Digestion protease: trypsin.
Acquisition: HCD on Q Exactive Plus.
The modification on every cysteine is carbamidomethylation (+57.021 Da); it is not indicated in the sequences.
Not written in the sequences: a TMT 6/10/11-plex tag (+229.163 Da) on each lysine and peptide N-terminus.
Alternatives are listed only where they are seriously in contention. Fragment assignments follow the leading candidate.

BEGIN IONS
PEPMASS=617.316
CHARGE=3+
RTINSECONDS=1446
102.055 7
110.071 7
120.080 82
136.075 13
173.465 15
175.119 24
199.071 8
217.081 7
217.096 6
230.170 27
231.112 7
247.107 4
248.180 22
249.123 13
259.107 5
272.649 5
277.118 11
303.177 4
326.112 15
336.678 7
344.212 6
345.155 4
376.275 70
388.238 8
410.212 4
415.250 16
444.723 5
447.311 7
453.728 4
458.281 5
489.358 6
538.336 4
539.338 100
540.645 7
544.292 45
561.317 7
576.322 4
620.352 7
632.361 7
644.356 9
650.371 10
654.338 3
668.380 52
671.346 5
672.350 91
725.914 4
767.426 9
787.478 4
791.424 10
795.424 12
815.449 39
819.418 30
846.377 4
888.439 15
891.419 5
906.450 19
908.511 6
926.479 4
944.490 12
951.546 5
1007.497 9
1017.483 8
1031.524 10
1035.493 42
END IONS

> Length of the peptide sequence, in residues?
Residues: 11.

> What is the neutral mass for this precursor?
Neutral mass = 3 × (m/z − 1.00728) = 1848.926 Da.

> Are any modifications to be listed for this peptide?
Modifications to report: none.

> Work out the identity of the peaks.
376.275 y1 +K, 539.338 y2 +Y, 668.380 y3 +E, 815.449 y4 +F, 944.490 y5 +E, 1031.524 y6 +S, 344.212 b1 +N, 415.250 b2 +A, 544.292 b3 +E, 672.350 b4 +Q, 819.418 b5 +F, 906.450 b6 +S, 1035.493 b7 +E, 650.371 y3-H2O, 926.479 y5-H2O, 654.338 b4-H2O, 888.439 b6-H2O, 1017.483 b7-H2O, 644.356 a4, 791.424 a5, 1007.497 a7, 199.071 internal SE-H2O, 217.081 internal SE, 249.123 internal EF-CO, 259.107 internal EF-H2O, 277.118 internal EF, 102.055 imm. E, 120.080 imm. F, 136.075 imm. Y, 230.170 tag ion

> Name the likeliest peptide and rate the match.
- NAEQFSEFEYK - high, 99%

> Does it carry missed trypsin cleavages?
No, none.

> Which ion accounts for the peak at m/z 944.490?
Identity of m/z 944.490: y5 - the last 5 residues (EFEYK), charge 1+.

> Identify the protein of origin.
GTP-binding protein (CTHT_0069150, G0SH91, Chaetomium thermophilum), residues 347 to 357.

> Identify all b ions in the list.
b1, b2, b3, b4, b5, b6 and b7.